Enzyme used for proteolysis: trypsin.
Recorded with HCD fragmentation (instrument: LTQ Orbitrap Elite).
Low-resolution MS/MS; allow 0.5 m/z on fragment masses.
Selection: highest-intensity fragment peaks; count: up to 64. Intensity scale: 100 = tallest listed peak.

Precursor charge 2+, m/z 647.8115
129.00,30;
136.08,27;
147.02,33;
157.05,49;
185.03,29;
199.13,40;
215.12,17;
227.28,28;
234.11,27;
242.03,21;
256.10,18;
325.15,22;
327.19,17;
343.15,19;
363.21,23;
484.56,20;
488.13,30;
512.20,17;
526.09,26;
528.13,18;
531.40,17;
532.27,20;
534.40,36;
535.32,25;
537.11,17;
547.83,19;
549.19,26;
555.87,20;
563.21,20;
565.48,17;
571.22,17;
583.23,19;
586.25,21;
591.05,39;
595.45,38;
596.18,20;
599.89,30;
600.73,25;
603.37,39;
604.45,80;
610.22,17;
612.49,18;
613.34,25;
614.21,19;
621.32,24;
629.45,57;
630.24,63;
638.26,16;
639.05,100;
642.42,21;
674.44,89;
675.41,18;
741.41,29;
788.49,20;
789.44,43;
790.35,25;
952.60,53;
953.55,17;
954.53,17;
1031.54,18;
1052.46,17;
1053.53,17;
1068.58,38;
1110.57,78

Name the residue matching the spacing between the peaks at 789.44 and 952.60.
The interval measures 163.16 and matches tyrosine (Y), residue mass 163.06.

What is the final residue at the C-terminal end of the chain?
The residue is lysine (K).

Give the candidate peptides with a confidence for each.
SPGTYDPTLSEK
Match confidence: 0.99

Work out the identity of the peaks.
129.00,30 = y1-H2O;
136.08,27 = immonium Y;
147.02,33 = y1;
157.05,49 = a2;
185.03,29 = b2;
199.13,40 = none;
215.12,17 = none;
227.28,28 = none;
234.11,27 = none;
242.03,21 = b3;
256.10,18 = none;
325.15,22 = b4-H2O;
327.19,17 = none;
343.15,19 = b4;
363.21,23 = y3;
484.56,20 = none;
488.13,30 = b5-H2O;
512.20,17 = none;
526.09,26 = none;
528.13,18 = none;
531.40,17 = none;
532.27,20 = none;
534.40,36 = none;
535.32,25 = none;
537.11,17 = none;
547.83,19 = none;
549.19,26 = none;
555.87,20 = y10(2+);
563.21,20 = none;
565.48,17 = none;
571.22,17 = none;
583.23,19 = none;
586.25,21 = none;
591.05,39 = none;
595.45,38 = none;
596.18,20 = none;
599.89,30 = none;
600.73,25 = none;
603.37,39 = b6-H2O;
604.45,80 = y11(2+);
610.22,17 = none;
612.49,18 = none;
613.34,25 = none;
614.21,19 = none;
621.32,24 = b6;
629.45,57 = none;
630.24,63 = none;
638.26,16 = none;
639.05,100 = parent-H2O(2+);
642.42,21 = none;
674.44,89 = y6;
675.41,18 = y6+i;
741.41,29 = none;
788.49,20 = none;
789.44,43 = y7;
790.35,25 = y7+i;
952.60,53 = y8;
953.55,17 = y8+i;
954.53,17 = none;
1031.54,18 = none;
1052.46,17 = none;
1053.53,17 = none;
1068.58,38 = none;
1110.57,78 = y10

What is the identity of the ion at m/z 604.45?
m/z 604.45 represents y11(2+), namely the last 11 residues (PGTYDPTLSEK), charge 2+.

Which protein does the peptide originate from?
Penicillin-binding protein 1A (Ccel_2876, B8I870, Ruminiclostridium cellulolyticum), residues 236 to 247.